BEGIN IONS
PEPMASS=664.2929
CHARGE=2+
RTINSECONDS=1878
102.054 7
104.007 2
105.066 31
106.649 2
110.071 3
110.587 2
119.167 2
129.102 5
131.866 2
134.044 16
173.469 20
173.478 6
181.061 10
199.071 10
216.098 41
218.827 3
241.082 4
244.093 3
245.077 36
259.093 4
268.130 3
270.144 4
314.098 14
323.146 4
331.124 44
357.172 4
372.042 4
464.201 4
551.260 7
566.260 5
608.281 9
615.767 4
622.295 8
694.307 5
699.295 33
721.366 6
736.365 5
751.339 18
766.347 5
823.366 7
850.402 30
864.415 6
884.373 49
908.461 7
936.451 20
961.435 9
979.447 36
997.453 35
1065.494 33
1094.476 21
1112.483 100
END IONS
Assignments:
1112.483 y10+
884.373 y8+
331.124 b3+
216.098 b2+
979.447 y9-H2O+
245.077 y2-H2O+
997.453 y9+
699.295 y6+
1065.494 b10+
1094.476 y10-H2O+
936.451 b9+
134.044 y1+
314.098 b3-NH3+
199.071 b2-NH3+
823.366 b8+
102.054 E immonium
908.461 a9+
766.347 b7+
241.082 internal EE-H2O
323.146 internal GQH
259.093 internal EE
244.093 internal QD
110.071 H immonium
Match: SQDLGQHGLEED
Est. probability: 0.99
Elemental formula: C53H82N16O24
Monoisotopic mass: 1326.5688 Da
Precursor mass error: +1.9 ppm
Share of listed intensity explained: 71%
Bonds covered: 9 of 11
Taxon: Homo sapiens

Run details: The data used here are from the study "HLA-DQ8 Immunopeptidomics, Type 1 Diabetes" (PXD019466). Species of origin: Homo sapiens. Sample conditions: material: B lymphoblastoid cells (EBV-transformed), HLA-DQ8 immunopurified peptides; extract: anti-HLA-DQ immunoaffinity, acid elution. The experiment did not involve protease digestion of the sample. Note that the instrument was Orbitrap Fusion.